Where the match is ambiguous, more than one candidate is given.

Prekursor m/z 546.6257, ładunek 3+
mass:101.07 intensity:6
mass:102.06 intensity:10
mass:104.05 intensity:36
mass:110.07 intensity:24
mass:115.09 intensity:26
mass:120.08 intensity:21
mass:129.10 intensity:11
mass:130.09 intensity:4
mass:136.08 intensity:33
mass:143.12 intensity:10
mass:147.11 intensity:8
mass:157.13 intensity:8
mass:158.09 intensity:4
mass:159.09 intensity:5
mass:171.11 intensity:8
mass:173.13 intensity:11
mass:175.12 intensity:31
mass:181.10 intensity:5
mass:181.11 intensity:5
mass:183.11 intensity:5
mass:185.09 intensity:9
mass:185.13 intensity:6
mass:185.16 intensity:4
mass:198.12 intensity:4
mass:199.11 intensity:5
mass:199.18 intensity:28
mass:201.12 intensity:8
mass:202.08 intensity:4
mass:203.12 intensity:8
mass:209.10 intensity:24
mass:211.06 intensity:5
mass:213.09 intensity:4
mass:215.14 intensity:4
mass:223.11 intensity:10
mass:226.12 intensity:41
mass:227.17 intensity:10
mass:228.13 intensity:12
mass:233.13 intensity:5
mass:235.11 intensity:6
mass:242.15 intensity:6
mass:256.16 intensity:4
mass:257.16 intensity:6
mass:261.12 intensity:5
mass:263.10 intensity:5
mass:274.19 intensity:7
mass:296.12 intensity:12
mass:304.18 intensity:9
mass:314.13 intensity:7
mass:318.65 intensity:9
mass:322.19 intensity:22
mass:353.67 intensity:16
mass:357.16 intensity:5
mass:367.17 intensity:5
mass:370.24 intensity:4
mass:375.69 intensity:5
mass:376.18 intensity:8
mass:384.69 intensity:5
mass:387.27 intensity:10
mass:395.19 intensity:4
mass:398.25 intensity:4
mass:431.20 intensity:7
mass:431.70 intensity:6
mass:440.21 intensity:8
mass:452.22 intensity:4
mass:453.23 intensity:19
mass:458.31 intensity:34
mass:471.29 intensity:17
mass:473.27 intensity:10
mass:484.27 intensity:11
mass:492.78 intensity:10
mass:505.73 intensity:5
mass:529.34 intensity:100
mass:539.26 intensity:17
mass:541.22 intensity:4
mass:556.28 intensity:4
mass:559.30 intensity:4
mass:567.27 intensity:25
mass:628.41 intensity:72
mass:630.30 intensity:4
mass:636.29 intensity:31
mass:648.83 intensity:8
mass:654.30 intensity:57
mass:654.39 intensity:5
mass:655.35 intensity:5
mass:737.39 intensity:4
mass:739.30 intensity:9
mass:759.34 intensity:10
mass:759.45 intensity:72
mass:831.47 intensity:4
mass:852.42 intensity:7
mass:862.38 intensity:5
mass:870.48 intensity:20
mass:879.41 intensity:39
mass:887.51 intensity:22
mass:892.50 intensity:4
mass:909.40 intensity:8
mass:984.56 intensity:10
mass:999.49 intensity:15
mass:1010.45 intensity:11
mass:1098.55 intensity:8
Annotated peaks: {"y(5)": 529.34, "y(7)": 759.45, "y(6)": 628.41, "b(6)": 654.30, "int. PQ": 226.12, "b(8)": 879.41, "imm M": 104.05, "y(4)": 458.31, "b(6)-H2O": 636.29, "y(1)": 175.12, "b(5)": 567.27, "b(2)": 209.10, "imm H": 110.07, "b(3)": 322.19, "y(8)": 887.51, "y(8)-NH3": 870.48, "b(4)": 453.23, "y(9)-NH3^2": 484.27, "b(9)": 1010.45, "y(9)": 984.56, "int. VA-CO": 143.12, "y(9)^2": 492.78, "y(3)": 387.27, "b(3)-H2O": 304.18, "b(6)-H2O^2": 318.65, "int. SP": 185.09, "int. VA": 171.11, "b(7)^2": 376.18, "b(8)^2": 440.21, "int. AI-CO": 157.13, "b(8)-H2O^2": 431.20, "y(2)": 274.19, "y(2)-NH3": 257.16, "imm Q": 101.07, "int. VAA": 242.15, "b(8)-NH3^2": 431.70, "int. AI": 185.13, "a(2)": 181.11, "b(9)^2": 505.73, "b(7)-H2O^2": 367.17, "b(8)-NH3": 862.38, "int. PQM": 357.16, "int. AAL": 256.16, "int. PQ-CO": 198.12, "y(3)-NH3": 370.24, "int. NS": 202.08, "y(1)-NH3": 158.09}
Proposed sequence: HAIMNSPQMVAALVR
Match probability: 0.99
Could also be: -
Chemical formula: C70H120N22O19S2
Theoretical neutral mass: 1636.8542 Da
Cleavages seen: 13 of 14
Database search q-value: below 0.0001
Measured neutral mass: 1636.855 Da

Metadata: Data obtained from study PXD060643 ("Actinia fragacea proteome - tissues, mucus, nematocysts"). The specimen is from Actinia fragacea. Sample details: material: nematocysts; extract: SDT buffer protein extract, trypsin digest. enzyme=trypsin. Data were collected on Q Exactive HF.